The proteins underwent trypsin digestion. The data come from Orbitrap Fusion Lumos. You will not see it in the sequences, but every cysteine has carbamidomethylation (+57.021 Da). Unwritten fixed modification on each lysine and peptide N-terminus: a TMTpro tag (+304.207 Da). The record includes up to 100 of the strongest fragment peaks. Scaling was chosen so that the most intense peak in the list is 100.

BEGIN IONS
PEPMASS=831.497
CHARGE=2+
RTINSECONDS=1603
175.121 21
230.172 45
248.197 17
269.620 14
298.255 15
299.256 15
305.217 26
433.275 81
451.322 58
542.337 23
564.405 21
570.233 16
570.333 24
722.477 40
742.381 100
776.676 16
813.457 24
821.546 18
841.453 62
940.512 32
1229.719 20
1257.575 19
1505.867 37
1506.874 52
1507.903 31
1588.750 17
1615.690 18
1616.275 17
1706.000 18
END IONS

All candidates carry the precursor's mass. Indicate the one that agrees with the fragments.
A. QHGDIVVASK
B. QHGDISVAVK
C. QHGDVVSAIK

QHGDVVSAIK, option C. Matched b and y ions stand at 5 for A, 5 for B and 10 for C.

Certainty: 99%
Ion assignments: [(305.217, "intact tag"), (433.275, "b1"), (451.322, "y1"), (542.337, "a2"), (564.405, "y2"), (570.333, "b2"), (722.477, "y4"), (742.381, "b4"), (813.457, "a5"), (821.546, "y5"), (841.453, "b5"), (940.512, "b6"), (1229.719, "y9")]